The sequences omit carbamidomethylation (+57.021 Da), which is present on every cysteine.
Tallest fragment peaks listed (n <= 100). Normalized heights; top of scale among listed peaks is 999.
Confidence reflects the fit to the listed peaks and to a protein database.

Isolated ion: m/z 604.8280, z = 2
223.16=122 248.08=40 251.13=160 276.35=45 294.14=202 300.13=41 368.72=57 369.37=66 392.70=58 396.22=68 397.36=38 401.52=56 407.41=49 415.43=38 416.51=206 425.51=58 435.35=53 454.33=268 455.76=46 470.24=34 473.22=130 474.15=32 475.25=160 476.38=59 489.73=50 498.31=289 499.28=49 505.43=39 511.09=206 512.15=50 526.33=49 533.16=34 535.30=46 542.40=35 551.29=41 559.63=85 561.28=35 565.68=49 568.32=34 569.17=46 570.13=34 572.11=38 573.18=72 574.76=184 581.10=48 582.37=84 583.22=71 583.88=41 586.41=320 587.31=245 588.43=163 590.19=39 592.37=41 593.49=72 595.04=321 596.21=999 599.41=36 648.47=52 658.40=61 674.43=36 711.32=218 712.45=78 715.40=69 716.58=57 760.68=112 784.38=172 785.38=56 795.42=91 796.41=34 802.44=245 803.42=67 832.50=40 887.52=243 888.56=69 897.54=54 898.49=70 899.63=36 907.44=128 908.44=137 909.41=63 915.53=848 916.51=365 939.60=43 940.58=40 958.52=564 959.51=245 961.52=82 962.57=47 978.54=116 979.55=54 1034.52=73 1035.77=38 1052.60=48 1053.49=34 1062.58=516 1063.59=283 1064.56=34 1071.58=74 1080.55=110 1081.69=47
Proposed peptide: RLVECGSLFK
Posterior probability: 0.99
Not ruled out: none
PTMs: only the fixed ones
Formula: C53H89N15O15S
Theoretical neutral mass: 1207.6383 Da
Precursor mass error: +2.6 ppm
Explained intensity: 43%
Taxon: Mus musculus
Order taken from the database: L2-V3
Assigned peaks: y2 294.14; b3 369.37; y3 407.41; b4 498.31; b4 isotope 499.28; y5 551.29; p-18(2+) 596.21; b5 658.40; y6 711.32; y6 isotope 712.45; b6 715.40; b7-18 784.38; b7 802.44; b7 isotope 803.42; a8 887.52; b8-18 897.54; b8-17 898.49; b8-17 isotope 899.63; b8 915.53; b8 isotope 916.51; y9 1052.60; y9 isotope 1053.49; b9 1062.58; b9 isotope 1063.59

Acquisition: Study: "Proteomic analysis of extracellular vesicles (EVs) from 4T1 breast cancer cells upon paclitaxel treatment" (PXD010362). Sample source (organism): Mus musculus. Recorded for this sample: strain: 4T1; material: extracellular vesicles; treatment: vehicle (cremophor); time: 72 h; medium: EV-depleted medium with 5% FBS. Spectra were acquired on LTQ Orbitrap Elite. The fragment scans are low resolution (about ±0.5 m/z).